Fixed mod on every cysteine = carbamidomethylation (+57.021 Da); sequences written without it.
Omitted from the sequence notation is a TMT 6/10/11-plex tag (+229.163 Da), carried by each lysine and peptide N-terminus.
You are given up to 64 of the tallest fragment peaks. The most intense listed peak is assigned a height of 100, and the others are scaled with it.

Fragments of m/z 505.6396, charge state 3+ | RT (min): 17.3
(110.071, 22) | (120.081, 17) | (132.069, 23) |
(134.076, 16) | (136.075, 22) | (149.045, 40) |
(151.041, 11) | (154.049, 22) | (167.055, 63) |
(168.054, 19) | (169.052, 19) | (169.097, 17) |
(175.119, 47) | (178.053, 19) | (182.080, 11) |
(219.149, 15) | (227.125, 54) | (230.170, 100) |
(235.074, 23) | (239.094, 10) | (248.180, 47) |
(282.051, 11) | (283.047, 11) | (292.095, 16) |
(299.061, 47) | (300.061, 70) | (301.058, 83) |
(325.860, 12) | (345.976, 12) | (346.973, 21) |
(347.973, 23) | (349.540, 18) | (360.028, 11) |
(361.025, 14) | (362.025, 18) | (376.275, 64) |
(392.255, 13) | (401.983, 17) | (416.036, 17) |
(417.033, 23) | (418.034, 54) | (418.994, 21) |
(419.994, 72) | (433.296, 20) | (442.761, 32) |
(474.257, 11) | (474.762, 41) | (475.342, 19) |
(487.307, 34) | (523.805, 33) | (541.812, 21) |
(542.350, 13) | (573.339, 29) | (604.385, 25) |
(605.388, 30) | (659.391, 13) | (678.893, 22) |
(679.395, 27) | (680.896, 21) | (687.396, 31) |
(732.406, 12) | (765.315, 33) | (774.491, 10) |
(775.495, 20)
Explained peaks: 376.275 y1 | 433.296 y2 | 732.406 y5 | 392.255 b5²⁺ | 541.812 b8²⁺ | 230.170 intact tag
Sequence: GQIVRPSDGK
Confidence in the match: 85%
Next best: another sequence or form (confidence 15%)
PTMs: only the fixed ones
Molecular formula: C60[13C]8H117N17[15N]2O19
Calculated monoisotopic mass: 1513.8982 Da
Mass error: -0.8 ppm
Intensity explained: 13%
Bond coverage: 3 of 9
Protein's organism: Oceanidesulfovibrio marinus
Neutral mass: 1513.897 Da

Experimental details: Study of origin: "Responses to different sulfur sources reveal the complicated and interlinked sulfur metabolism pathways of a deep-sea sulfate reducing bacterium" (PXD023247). organism=Oceanidesulfovibrio marinus. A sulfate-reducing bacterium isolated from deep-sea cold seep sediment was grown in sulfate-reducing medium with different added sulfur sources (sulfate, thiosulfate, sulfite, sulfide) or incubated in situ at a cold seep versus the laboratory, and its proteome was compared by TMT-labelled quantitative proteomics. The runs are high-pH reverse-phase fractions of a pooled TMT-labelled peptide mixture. Enzyme used for proteolysis: trypsin. Note that the data were acquired on Q Exactive Plus with HCD fragmentation.